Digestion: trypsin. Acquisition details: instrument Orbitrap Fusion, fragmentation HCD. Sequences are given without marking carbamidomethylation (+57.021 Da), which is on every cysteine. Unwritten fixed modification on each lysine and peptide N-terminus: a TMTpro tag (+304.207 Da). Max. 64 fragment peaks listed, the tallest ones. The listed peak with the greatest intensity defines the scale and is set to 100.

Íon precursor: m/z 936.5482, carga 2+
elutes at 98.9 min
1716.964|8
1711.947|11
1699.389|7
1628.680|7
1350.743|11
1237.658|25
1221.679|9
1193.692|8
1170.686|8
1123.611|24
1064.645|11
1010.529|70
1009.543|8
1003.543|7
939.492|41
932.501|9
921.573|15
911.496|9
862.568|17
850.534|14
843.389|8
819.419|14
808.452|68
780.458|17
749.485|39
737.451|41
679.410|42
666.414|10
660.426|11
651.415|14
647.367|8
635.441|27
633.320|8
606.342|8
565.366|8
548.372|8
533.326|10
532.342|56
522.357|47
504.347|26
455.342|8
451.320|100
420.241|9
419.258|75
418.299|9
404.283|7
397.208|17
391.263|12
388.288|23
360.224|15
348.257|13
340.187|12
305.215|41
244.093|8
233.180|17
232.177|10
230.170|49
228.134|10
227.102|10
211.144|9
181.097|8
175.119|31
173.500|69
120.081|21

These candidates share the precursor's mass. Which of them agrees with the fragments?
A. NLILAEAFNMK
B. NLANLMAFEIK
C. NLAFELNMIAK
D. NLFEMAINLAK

It's D: NLFEMAINLAK. Number of matched b and y ions: 3 for A, 3 for B, 7 for C and 16 for D.

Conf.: 99%
Labelled peaks:
* 120.081 = immonium F
* 228.134 = int IN
* 305.215 = whole tag
* 391.263 = a1
* 419.258 = b1
* 451.320 = y1
* 504.347 = a2
* 522.357 = y2
* 532.342 = b2
* 635.441 = y3
* 651.415 = a3
* 679.410 = b3
* 749.485 = y4
* 780.458 = a4
* 808.452 = b4
* 862.568 = y5
* 911.496 = a5
* 939.492 = b5
* 1010.529 = b6
* 1064.645 = y7
* 1123.611 = b7
* 1193.692 = y8
* 1237.658 = b8
* 1350.743 = b9